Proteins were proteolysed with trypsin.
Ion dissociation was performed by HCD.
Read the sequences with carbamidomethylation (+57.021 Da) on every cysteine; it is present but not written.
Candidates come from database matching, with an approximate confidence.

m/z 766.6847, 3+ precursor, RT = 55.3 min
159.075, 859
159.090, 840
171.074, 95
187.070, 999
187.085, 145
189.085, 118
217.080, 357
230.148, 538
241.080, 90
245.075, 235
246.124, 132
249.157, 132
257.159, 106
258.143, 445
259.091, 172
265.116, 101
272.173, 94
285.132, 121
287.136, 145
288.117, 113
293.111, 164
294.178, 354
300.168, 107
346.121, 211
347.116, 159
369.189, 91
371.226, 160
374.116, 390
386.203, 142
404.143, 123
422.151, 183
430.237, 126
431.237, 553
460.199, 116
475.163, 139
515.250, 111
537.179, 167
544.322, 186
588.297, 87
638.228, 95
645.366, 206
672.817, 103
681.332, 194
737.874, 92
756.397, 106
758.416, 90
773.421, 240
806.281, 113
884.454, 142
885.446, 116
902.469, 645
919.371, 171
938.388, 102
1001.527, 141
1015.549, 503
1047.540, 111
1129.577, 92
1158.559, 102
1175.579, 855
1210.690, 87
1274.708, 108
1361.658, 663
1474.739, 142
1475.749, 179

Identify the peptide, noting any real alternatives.
GETDEEYLWCIEQTLHFK
Confidence: 99%

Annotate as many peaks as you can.
a2 at 159.075; immonium W at 159.090; b2 at 187.070; TD-CO internal at 189.085; TD internal at 217.080; EE-H2O internal at 241.080; DE internal at 245.075; EE internal at 259.091; EY-CO internal at 265.116; LW-CO internal at 272.173; HF internal at 285.132; b3 at 288.117; EY internal at 293.111; y2 at 294.178; LW internal at 300.168; ETD internal at 346.121; WC internal at 347.116; DEE internal at 374.116; EEY-H2O internal at 404.143; EEY internal at 422.151; y3 at 431.237; LWC internal at 460.199; ETDE internal at 475.163; DEEY internal at 537.179; y4 at 544.322; y9 2+ at 588.297; y5 at 645.366; y10-NH3 2+ at 672.817; y10 2+ at 681.332; y11 2+ at 737.874; y6-NH3 at 756.397; y6 at 773.421; b7-H2O at 806.281; y7-H2O at 884.454; y7-NH3 at 885.446; y7 at 902.469; y8 at 1015.549; y9-NH3 at 1158.559; y9 at 1175.579; y10 at 1361.658; y11 at 1474.739; y11 isotope at 1475.749

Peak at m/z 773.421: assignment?
The peak at m/z 773.421 is y6: the last 6 residues (QTLHFK), charge 1+.

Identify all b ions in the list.
b2 and b3.

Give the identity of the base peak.
m/z 187.070 = b2; the first 2 residues (GE), charge 1+.

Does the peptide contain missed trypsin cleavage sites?
Zero missed sites.